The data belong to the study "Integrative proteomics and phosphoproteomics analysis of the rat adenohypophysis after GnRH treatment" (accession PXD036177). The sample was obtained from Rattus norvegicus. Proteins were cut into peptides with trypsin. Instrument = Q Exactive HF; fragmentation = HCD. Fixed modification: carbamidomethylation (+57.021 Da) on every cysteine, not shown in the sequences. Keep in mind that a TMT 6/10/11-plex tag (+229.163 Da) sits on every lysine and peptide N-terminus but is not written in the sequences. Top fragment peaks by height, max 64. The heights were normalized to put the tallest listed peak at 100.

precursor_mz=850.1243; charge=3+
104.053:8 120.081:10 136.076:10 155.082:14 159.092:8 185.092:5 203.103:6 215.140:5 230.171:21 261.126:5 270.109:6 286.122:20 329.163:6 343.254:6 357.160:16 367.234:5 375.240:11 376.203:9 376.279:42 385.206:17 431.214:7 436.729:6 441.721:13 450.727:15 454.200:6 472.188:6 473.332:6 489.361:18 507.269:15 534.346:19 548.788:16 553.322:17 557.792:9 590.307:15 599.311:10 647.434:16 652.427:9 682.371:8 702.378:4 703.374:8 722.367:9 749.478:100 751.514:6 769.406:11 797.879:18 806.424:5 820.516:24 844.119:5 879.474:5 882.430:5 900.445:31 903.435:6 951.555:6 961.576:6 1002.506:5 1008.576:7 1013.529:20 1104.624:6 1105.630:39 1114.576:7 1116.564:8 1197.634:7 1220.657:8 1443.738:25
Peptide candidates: {"HSVESMITTLDPGMAPYIK": "very high"}
PTMs: only the fixed ones; Chemical formula: C108[13C]8H188N24[15N]2O33S2; Precursor mass error: +1.1 ppm; Explained intensity: 75%; Protein: Protein PRRC1 (Prrc1, Q3T1I4); Location: 233-251; Species: Rattus norvegicus; Stretches of unproven order: S2-E4, T9-L10
Assigned peaks: 104.053 = imm. M | 136.076 = imm. Y | 155.082 = PG internal | 185.092 = TT-18 internal | 203.103 = TT internal | 215.140 = IT internal | 230.171 = intact tag | 261.126 = PY internal | 270.109 = DPG internal | 286.122 = PGM internal | 357.160 = PGMA internal | 367.234 = b1 | 375.240 = y4^2 | 376.203 = b5-18^2 | 376.279 = y1 | 385.206 = b5^2 | 431.214 = TTLD internal | 441.721 = b6-18^2 | 450.727 = b6^2 | 489.361 = y2 | 507.269 = b7^2 | 548.788 = b8-18^2 | 557.792 = b8^2 | 599.311 = b9-18^2 | 652.427 = y3 | 682.371 = b4 | 722.367 = b11^2 | 749.478 = y4 | 769.406 = b5 | 820.516 = y5 | 844.119 = precursor-18^3 | 882.430 = b6-18 | 900.445 = b6 | 951.555 = y6 | 1008.576 = y7 | 1013.529 = b7 | 1105.630 = y8 | 1114.576 = b8 | 1220.657 = y9 | 1443.738 = b11